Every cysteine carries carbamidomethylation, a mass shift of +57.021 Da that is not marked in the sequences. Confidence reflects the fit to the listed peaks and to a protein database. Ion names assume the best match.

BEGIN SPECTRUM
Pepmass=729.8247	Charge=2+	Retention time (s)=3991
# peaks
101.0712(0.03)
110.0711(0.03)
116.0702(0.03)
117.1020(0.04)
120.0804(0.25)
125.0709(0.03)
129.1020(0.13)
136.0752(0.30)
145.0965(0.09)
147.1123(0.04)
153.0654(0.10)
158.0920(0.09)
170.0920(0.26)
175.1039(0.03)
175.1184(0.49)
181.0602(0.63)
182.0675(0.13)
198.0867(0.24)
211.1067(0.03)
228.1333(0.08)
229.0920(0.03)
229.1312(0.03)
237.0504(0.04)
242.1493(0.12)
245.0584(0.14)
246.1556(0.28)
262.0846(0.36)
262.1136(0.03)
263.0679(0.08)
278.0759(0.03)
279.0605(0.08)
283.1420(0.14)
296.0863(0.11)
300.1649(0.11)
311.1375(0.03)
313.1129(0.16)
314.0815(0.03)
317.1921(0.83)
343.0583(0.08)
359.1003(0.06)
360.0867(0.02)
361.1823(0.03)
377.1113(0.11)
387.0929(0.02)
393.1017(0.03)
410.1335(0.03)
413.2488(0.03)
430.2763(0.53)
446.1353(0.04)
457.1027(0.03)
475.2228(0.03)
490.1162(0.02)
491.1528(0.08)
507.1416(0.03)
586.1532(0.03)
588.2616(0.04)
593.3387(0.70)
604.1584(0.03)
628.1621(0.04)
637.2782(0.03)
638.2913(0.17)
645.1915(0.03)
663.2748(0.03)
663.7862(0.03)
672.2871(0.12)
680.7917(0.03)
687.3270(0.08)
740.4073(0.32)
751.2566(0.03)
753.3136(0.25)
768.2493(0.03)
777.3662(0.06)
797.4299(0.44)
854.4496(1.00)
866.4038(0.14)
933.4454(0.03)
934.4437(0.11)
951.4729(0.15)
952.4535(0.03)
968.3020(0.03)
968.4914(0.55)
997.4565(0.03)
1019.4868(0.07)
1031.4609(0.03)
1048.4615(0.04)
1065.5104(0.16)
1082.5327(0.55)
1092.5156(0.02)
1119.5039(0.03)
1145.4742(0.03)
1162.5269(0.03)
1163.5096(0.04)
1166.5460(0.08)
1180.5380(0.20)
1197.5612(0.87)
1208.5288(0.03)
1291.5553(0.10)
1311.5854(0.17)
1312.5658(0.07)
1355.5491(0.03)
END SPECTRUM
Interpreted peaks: y8 at 854.4496, y11 at 1197.5612, y3 at 317.1921, y5 at 593.3387, y9 at 968.4914, y10 at 1082.5327, y4 at 430.2763, y1 at 175.1184, y7 at 797.4299, b2 at 262.0846, y6 at 740.4073, Y immonium at 136.0752, y2 at 246.1556, F immonium at 120.0804, b2-CH4SO at 198.0867, y11-NH3 at 1180.5380, y10-NH3 at 1065.5104, b3-CH4SO at 313.1129, y9-NH3 at 951.4729, b2-NH3 at 245.0584, int(FY-CO) at 283.1420, b3 at 377.1113, y3-NH3 at 300.1649, y1-NH3 at 158.0920, b4 at 491.1528, int(M(ox)D) at 263.0679, b3-H2O at 359.1003, y4-NH3 at 413.2488, b6-NH3 at 645.1915, int(NN) at 229.0920, int(FY) at 311.1375, y2-NH3 at 229.1312, b3-NH3 at 360.0867
Top hit: NM(ox)DNNGGFYIAAR 99%
Modifications: oxidation on M2; Error: -0.6 ppm; Explained intensity: 67%; From protein: Tyrosine-protein kinase (MEDL_6393, A0A8S3Q462); Order not fixed by the main ion series: N1-M2

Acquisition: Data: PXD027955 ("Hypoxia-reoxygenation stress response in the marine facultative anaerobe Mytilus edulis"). Source species: Mytilus edulis. Conditions of this sample: material: digestive gland mitochondria; extract: phosphoprotein enrichment; treatment: normoxic control. Proteins were cut into peptides with trypsin. Acquisition instrument: Q Exactive.